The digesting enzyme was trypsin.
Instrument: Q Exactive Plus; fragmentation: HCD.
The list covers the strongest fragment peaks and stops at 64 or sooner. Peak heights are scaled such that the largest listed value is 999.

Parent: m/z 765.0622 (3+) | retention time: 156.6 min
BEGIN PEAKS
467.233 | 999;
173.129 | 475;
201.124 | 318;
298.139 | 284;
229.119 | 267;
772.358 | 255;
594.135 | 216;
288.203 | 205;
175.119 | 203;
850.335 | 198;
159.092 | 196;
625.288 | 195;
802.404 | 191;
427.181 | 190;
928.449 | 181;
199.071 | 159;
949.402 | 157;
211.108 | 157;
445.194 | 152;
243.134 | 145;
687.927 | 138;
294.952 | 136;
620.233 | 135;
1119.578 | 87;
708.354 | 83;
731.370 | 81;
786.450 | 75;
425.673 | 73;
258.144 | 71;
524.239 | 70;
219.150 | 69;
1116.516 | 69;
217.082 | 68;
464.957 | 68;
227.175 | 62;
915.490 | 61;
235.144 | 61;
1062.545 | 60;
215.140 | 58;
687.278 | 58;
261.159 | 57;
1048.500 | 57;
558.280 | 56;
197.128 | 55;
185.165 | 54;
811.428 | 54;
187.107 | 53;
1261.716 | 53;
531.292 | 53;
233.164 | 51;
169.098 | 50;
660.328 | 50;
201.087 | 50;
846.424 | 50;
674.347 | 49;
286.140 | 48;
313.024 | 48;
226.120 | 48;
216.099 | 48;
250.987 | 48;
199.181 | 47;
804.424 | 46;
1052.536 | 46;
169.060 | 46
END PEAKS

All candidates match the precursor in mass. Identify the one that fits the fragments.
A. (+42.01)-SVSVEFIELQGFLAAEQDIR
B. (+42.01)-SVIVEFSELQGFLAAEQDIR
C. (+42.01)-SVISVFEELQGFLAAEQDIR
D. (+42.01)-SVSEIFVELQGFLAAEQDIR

Which one? D, (+42.01)-SVSEIFVELQGFLAAEQDIR. Matches among the b and y ions: 11 for A, 11 for B, 11 for C and 13 for D.

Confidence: confident, 99%
Peak assignments: y1 = 175.12; y2 = 288.20; y4 = 531.29; y5 = 660.33; y6 = 731.37; y7 = 802.40; y8 = 915.49; y9 = 1062.55; y10 = 1119.58; b2 = 229.12; b4 = 445.19; b5 = 558.28; b7 = 804.42; b2-H2O = 211.11; b3-H2O = 298.14; b4-H2O = 427.18; a2 = 201.12